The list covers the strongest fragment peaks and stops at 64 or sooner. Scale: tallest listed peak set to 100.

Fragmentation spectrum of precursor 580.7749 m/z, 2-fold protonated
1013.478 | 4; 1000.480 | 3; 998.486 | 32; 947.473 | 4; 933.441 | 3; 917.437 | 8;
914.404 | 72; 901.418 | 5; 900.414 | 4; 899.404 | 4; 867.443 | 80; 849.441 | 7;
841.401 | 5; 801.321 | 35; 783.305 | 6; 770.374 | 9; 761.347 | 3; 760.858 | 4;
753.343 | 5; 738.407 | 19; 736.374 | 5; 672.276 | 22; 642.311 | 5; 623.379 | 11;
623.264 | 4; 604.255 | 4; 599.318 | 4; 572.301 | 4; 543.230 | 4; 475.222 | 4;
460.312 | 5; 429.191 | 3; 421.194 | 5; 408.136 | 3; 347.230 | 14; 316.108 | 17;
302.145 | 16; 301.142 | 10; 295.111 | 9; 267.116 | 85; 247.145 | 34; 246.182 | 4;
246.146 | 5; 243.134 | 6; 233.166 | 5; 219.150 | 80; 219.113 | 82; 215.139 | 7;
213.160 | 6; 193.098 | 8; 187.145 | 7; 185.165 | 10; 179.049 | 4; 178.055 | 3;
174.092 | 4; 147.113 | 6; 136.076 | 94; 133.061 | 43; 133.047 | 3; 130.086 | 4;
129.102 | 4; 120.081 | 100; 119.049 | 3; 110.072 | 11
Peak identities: 120.08 imm(F), 219.15 a2, 914.40 y7, 801.32 y6, 247.15 b2, 672.28 y5, 316.11 y2, 110.07 imm(H), 783.31 y6-H2O, 179.05 y1, 543.23 y4, 1013.48 y8, 429.19 y3
Match: FVIEENLHC(+57.02) (confidence 0.99)
Modifications: carbamidomethylation on C9 | Theoretical neutral mass: 1159.5332 Da | Precursor error: +1.8 ppm | Intensity explained: 36% | Backbone bonds with an ion: 8 of 8 | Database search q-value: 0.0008 | Taxon: Homo sapiens | Measured neutral mass: 1159.535 Da | Peptide ends: one end was not made by the enzyme

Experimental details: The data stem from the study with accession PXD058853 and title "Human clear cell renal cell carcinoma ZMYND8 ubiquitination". Derived from Homo sapiens. Recorded for this sample: strain: HEK293T; material: cell lysate immunoprecipitate; genotype: overexpression of tagged ZMYND8, ubiquitin and SPOP. Digested with trypsin. Acquired on LTQ Orbitrap Elite. Note that fragments of known charge are reported as if singly charged.